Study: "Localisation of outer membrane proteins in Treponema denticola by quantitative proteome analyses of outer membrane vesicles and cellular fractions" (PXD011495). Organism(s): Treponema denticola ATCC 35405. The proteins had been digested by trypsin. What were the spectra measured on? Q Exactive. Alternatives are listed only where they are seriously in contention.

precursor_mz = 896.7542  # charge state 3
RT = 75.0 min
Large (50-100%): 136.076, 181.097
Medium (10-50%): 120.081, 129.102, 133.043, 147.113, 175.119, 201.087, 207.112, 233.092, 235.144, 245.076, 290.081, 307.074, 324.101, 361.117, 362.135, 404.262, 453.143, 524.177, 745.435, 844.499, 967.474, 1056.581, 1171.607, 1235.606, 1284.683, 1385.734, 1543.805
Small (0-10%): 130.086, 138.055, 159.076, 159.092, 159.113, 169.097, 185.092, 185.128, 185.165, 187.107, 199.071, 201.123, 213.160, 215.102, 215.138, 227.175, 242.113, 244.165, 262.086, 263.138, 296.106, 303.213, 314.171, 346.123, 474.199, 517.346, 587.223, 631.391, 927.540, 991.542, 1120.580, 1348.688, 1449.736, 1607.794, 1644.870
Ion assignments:
y1	175.119
y2	303.213
y3	404.262
y4	517.346
y5	631.391
y6	745.435
y7	844.499
y8	991.542
y9	1120.580
y10	1235.606
y11	1348.688
y12	1449.736
y14	1607.794
b2	324.101
b3	453.143
b4	524.177
y8-CH4SO	927.540
y9-CH4SO	1056.581
y10-CH4SO	1171.607
y11-CH4SO	1284.683
y12-CH4SO	1385.734
y14-CH4SO	1543.805
a2	296.106
int(EAL)	314.171
int(DET)	346.123
int(C(cam)EA)	361.117
int(C(cam)EAL)	474.199
C(cam) immonium	133.043
Y immonium	136.076
ID: YC(cam)EALVDETGTTIDEM(ox)VNNLTKR
Match confidence: confident, 99%
Elemental formula: C111H182N30O43S2
Calculated monoisotopic mass: 2687.2418 Da
Bonds covered: 16 of 22
Organism: Treponema denticola
Measured neutral mass: 2687.241 Da
Stretches of unproven order: Y1-C2, L5-T9, G10-T11